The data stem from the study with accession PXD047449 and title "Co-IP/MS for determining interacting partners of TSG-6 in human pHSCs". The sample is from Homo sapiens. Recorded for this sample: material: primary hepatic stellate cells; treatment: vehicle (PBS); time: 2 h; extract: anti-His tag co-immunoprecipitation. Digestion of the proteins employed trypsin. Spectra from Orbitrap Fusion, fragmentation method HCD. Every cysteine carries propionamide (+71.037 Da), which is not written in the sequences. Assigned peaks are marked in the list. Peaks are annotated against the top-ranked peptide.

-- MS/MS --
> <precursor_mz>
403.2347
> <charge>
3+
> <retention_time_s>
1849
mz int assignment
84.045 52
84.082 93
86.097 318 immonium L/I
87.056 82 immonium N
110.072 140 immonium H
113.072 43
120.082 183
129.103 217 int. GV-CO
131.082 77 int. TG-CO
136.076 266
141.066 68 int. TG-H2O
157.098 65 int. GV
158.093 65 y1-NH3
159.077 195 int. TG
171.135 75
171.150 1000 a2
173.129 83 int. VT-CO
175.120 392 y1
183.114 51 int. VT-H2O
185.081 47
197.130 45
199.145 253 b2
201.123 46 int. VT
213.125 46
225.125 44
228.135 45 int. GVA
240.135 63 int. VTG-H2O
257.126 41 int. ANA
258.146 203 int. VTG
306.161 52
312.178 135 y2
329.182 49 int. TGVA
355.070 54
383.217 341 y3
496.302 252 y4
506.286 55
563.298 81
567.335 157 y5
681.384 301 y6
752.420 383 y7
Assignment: VVTGVANALAHR, 90%
PTMs: none
Chemical formula: C52H90N18O15
Precursor mass error: -0.9 ppm
Matched intensity: 82%
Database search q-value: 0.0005
Order taken from the database: T3-V5